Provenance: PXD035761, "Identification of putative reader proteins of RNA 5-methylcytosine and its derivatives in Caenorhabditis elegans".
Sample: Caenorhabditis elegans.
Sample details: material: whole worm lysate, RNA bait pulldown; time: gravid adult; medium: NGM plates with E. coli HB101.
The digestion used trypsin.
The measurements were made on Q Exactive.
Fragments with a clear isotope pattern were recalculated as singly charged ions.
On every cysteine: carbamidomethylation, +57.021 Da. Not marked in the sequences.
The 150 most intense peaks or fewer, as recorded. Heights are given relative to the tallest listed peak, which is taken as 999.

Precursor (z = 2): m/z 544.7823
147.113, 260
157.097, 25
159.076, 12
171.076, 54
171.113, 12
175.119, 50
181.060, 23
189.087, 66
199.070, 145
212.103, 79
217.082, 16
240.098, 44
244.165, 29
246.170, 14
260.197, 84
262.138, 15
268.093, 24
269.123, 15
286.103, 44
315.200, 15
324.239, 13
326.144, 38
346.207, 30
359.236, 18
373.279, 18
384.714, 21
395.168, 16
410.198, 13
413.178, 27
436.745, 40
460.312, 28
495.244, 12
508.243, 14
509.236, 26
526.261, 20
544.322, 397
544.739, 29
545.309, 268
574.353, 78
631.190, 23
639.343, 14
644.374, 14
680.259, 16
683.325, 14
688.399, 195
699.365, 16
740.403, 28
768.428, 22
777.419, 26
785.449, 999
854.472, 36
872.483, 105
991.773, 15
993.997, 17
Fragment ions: [(147.113, "y1"), (189.087, "a2"), (199.070, "b2-H2O"), (212.103, "PN internal"), (217.082, "b2"), (260.197, "y2"), (286.103, "b3-H2O"), (326.144, "PNN internal"), (373.279, "y3"), (384.714, "y7-NH3²⁺"), (413.178, "SPNN internal"), (436.745, "y8²⁺"), (460.312, "y4"), (526.261, "PNNSL internal"), (574.353, "y5"), (639.343, "PNNSLI internal"), (688.399, "y6"), (768.428, "y7-NH3"), (785.449, "y7"), (854.472, "y8-H2O"), (872.483, "y8")]
Interpretation: ESSPNNSLIK (0.99)
PTMs: none | Chemical formula: C45H77N13O18 | Bond coverage: 8 of 9 | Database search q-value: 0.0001 | Species: Caenorhabditis elegans | Neutral mass: 1087.550 Da